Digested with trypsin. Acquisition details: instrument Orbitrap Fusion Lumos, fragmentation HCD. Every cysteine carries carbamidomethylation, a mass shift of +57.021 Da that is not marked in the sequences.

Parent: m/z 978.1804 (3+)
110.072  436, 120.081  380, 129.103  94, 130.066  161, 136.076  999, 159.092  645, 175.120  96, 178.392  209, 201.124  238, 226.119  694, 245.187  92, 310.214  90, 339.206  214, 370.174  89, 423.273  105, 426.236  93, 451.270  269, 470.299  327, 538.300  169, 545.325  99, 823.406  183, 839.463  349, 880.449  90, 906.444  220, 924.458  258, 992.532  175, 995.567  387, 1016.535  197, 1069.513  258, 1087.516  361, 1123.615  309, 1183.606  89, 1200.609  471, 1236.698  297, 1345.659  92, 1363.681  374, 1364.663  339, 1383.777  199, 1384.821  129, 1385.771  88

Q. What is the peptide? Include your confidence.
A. SLLHSNGNTYLYWFLQRPGQSPQLL (0.99)

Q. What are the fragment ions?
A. 245.187 (y(2)), 470.299 (y(4)), 839.463 (y(8)), 995.567 (y(9)), 1123.615 (y(10)), 1236.698 (y(11)), 1383.777 (y(12)), 201.124 (b(2)), 451.270 (b(4)), 538.300 (b(5)), 823.406 (b(8)), 924.458 (b(9)), 1087.516 (b(10)), 1200.609 (b(11)), 1363.681 (b(12)), 906.444 (b(9)-H2O), 1069.513 (b(10)-H2O), 1345.659 (b(12)-H2O), 423.273 (a(4)), 226.119 (int PQ), 339.206 (int PQL), 370.174 (int PGQS), 426.236 (int SPQL), 545.325 (int FLQR), 110.072 (imm(H)), 120.081 (imm(F)), 136.076 (imm(Y)), 159.092 (imm(W))

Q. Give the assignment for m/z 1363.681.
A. Assignment for m/z 1363.681: b(12), i.e. the first 12 residues (SLLHSNGNTYLY), charge 1+.